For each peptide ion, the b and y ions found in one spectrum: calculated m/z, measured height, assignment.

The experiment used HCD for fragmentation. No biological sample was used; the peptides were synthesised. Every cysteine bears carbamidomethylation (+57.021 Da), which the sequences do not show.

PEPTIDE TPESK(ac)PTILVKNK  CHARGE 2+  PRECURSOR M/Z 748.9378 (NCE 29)
147.113 7 y1
199.108 17 b2
261.156 25 y2
328.150 15 b3
389.251 25 y3
415.182 9 b4
488.319 12 y4
585.288 24 b5
601.403 12 y5
649.888 14 y11^2
675.885 7 b12^2
698.414 65 y12^2
896.472 7 b8
912.588 100 y8
1009.556 7 b9
1082.693 13 y9
1108.625 10 b10
1169.725 22 y10
1298.768 17 y11

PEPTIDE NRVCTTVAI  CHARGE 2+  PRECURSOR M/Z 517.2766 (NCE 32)
132.102 57 y1
203.139 67 y2
271.151 5 b2
302.207 2 y3
316.153 2 b5^2
366.677 6 b6^2
370.220 6 b3
416.211 3 b7^2
530.250 9 b4
631.298 10 b5
732.346 79 b6
831.414 100 b7
902.451 59 b8

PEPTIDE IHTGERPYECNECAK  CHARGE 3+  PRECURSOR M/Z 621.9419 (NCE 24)
251.150 17 b2
352.198 2 b3
622.280 100 b10^2
756.814 8 y12^2
807.338 46 y13^2
875.867 1 y14^2

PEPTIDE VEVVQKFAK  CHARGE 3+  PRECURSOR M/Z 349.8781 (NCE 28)
147.113 29 y1
183.113 41 y3^2
218.150 26 y2
229.118 67 b2
311.190 6 y5^2
328.187 13 b3
360.724 43 y6^2
365.218 49 y3
410.258 32 y7^2
427.255 2 b4
474.779 21 y8^2
493.313 48 y4
621.372 77 y5
720.440 100 y6
819.509 3 y7

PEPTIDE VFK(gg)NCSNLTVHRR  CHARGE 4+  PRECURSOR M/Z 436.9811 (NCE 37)
175.119 44 y1
234.643 6 y3^2
247.144 5 b2
284.177 8 y4^2
331.220 6 y2
334.701 25 y5^2
391.243 22 y6^2
448.265 27 y7^2
468.279 8 y3
489.282 9 b3
491.781 38 y8^2
567.347 3 y4
571.796 43 y9^2
628.817 100 y10^2
668.395 6 y5
749.886 9 y11^2